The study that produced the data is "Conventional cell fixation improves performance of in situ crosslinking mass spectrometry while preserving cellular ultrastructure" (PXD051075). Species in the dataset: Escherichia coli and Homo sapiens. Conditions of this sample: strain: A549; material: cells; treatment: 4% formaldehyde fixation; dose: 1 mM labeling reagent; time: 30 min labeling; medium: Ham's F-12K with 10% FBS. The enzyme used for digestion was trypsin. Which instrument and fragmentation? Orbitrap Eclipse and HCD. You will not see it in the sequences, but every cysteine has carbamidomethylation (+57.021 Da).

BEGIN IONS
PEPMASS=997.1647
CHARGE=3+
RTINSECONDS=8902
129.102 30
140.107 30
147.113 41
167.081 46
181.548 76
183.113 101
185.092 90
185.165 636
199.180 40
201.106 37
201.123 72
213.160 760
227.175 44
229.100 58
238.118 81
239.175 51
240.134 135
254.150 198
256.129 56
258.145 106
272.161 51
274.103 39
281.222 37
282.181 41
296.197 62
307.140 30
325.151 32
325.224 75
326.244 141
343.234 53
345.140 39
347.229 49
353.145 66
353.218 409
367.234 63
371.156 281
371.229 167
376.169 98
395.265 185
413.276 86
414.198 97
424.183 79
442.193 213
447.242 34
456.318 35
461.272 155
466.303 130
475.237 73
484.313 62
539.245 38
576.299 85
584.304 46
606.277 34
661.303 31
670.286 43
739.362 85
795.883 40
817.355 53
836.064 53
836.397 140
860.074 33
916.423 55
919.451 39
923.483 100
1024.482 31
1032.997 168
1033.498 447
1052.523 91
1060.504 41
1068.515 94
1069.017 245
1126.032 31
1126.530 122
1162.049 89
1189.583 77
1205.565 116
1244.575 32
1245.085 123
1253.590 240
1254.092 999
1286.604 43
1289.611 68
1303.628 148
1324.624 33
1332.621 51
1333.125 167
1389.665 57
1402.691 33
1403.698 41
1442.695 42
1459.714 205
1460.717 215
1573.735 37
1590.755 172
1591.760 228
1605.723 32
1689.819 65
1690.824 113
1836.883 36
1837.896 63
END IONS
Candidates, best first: {"VIISAPSADAPMFVMGVNHEK(+56.03)YDNSLK": "90%"}
Chemical formula: C133H209N33O41S2
Intensity explained: 55%
Cleavages seen: 21 of 26
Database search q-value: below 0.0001
Source protein: Glyceraldehyde-3-phosphate dehydrogenase (GAPDH, P04406)
Organism: Homo sapiens
Peak labels:
m/z 129.102: y1-H2O
m/z 147.113: y1
m/z 185.165: a2
m/z 213.160: b2
m/z 238.118: int. SAP-H2O
m/z 254.150: int. ISA-H2O
m/z 256.129: int. SAP
m/z 272.161: int. ISA
m/z 274.103: int. SAD
m/z 326.244: b3
m/z 345.140: int. SADA
m/z 347.229: y3
m/z 371.156: int. PSAD
m/z 376.169: int. PMF
m/z 395.265: b4-H2O
m/z 413.276: b4
m/z 442.193: int. PSADA
m/z 456.318: a5
m/z 461.272: y4
m/z 466.303: b5-H2O
m/z 475.237: int. PMFV
m/z 484.313: b5
m/z 539.245: int. PSADAP
m/z 576.299: y5
m/z 606.277: int. PMFVM
m/z 739.362: y6
m/z 795.883: y13^2
m/z 923.483: y7
m/z 1024.482: y17-NH3^2
m/z 1032.997: y17^2
m/z 1052.523: y8
m/z 1068.515: y18^2
m/z 1126.032: y19^2
m/z 1189.583: y9
m/z 1244.575: y22-H2O^2
m/z 1245.085: y22-NH3^2
m/z 1253.590: y22^2
m/z 1286.604: y10-NH3
m/z 1303.628: y10
m/z 1332.621: y24^2
m/z 1402.691: y11
m/z 1403.698: y11 M+1
m/z 1442.695: y12-NH3
m/z 1459.714: y12
m/z 1460.717: y12 M+1
m/z 1573.735: y13-NH3
m/z 1590.755: y13
m/z 1591.760: y13 M+1
m/z 1689.819: y14
m/z 1690.824: y14 M+1
m/z 1836.883: y15
m/z 1837.896: y15 M+1